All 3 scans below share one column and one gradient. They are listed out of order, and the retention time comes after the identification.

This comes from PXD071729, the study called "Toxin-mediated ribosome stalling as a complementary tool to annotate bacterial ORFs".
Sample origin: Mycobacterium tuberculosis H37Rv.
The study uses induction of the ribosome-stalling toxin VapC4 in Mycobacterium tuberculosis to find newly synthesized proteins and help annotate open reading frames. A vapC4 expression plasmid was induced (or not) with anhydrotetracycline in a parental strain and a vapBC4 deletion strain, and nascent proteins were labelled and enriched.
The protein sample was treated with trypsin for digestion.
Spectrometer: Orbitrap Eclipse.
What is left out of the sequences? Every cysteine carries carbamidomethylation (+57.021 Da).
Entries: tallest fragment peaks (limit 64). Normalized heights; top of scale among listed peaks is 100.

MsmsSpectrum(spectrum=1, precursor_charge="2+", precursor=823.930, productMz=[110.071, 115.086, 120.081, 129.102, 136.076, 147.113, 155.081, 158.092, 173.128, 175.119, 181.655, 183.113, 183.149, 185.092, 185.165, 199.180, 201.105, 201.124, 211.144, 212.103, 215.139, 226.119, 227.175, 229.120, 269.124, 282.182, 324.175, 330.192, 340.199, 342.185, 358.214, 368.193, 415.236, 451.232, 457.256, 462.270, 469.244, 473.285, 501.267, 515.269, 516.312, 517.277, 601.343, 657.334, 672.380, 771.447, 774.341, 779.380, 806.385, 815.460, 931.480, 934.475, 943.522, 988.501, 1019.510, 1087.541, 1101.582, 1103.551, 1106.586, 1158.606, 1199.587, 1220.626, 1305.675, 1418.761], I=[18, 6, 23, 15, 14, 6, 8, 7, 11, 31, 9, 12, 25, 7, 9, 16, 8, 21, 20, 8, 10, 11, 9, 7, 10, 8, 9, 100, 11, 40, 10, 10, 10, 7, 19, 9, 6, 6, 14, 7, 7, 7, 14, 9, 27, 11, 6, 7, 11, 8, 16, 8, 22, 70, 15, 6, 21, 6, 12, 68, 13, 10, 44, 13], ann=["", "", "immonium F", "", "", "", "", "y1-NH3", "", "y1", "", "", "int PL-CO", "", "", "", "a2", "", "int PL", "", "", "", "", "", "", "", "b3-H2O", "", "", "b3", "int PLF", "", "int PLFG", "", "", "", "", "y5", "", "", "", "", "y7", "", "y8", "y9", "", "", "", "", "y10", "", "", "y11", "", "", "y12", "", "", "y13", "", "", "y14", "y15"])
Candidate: MPLFGLGCVAGAAGVAR
Reliability: firm
Elution time: 107.1 minutes

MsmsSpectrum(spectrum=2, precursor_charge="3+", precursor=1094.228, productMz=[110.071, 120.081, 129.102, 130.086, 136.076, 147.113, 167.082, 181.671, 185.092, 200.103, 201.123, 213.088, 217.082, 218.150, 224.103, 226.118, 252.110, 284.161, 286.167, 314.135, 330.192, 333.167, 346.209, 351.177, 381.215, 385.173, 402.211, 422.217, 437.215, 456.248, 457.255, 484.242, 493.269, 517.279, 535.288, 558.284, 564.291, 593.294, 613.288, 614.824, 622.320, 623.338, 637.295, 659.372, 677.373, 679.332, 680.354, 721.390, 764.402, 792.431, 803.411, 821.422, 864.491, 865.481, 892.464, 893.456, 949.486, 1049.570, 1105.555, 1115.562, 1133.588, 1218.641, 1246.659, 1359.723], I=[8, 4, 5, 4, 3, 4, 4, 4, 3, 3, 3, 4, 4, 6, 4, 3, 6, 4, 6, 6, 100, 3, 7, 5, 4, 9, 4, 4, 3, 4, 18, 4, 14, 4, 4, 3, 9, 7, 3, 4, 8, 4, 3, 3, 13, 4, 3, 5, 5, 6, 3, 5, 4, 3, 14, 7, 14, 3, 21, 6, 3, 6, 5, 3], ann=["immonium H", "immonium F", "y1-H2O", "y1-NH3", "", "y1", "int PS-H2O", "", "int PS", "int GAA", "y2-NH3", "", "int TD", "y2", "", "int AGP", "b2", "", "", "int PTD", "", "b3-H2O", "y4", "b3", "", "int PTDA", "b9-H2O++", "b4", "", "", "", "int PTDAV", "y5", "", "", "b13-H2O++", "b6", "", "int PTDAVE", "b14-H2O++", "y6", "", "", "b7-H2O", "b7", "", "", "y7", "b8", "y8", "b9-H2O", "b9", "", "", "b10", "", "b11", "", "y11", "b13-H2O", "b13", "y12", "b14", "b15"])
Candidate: HNVAAALSGAGPSLIALSTDSELPTDAVEFGAAK
Reliability: firm
Likely also present: TTVALHAVANAQAAGGVAAFIDAEHALDPDYAK, charge 3, m/z 1093.56; its peaks: 381.215: y3; 593.294: y5; 864.491: b9; 1049.570: b11
Elution time: 111.5 minutes

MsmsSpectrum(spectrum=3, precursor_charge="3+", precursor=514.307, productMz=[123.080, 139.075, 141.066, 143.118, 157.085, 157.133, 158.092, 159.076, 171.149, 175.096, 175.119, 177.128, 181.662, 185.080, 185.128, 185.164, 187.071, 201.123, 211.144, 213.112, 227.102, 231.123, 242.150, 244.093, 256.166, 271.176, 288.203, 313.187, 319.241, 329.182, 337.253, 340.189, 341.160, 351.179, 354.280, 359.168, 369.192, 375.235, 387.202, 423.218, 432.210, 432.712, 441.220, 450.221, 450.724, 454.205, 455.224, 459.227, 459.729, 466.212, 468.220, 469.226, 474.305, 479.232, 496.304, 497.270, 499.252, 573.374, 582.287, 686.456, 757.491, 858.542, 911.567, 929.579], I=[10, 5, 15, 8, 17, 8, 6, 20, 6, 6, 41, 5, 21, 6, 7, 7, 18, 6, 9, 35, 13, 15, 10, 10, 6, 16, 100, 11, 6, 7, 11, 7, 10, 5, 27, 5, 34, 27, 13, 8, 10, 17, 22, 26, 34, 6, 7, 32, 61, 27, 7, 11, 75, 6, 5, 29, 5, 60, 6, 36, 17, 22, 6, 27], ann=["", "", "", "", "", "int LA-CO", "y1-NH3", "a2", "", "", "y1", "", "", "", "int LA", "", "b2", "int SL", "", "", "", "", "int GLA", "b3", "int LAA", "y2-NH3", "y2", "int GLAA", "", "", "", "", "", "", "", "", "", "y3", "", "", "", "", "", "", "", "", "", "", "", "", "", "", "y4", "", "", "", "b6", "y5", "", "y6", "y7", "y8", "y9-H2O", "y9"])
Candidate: GEGLAAIATALVVSLR
Reliability: firm
Elution time: 127.0 minutes